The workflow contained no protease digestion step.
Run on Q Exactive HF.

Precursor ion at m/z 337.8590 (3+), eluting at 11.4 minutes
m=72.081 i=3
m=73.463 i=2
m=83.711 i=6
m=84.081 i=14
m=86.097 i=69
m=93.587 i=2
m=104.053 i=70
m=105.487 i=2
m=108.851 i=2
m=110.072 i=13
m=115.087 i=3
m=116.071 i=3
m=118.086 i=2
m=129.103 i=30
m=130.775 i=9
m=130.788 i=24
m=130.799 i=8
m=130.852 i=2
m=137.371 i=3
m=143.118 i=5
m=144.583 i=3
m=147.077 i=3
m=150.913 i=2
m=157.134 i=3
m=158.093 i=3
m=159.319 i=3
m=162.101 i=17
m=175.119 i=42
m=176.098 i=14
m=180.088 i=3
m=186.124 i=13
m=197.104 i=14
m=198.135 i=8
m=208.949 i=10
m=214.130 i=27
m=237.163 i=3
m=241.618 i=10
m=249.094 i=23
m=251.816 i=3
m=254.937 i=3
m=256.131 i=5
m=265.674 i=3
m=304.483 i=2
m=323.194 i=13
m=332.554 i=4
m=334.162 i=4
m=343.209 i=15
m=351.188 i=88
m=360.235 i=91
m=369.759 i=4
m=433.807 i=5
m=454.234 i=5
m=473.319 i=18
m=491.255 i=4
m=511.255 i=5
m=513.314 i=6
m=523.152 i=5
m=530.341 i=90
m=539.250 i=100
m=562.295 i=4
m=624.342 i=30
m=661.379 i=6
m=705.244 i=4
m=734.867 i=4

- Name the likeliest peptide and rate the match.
  GRHMGIGKR, 0.99

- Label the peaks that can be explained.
  84.081 imm. K-NH3
86.097 imm. L/I
104.053 imm. M
110.072 imm. H
158.093 y1-NH3
175.119 y1
176.098 b3(2+)
186.124 int(GK)
197.104 b2-NH3
214.130 b2
237.163 y4(2+)
241.618 b4(2+)
265.674 y5(2+)
323.194 a3
334.162 b3-NH3
343.209 y3-NH3
351.188 b3
360.235 y3
473.319 y4
511.255 a5
513.314 y5-NH3
530.341 y5
539.250 b5
661.379 y6

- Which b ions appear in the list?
  b2, b3, b4 and b5.

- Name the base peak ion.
  The peak at m/z 539.250 comes from b5, that is, the first 5 residues (GRHMG), charge 1+.

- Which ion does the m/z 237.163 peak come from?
  The signal at m/z 237.163 is annotated y4(2+): the last 4 residues (IGKR), charge 2+.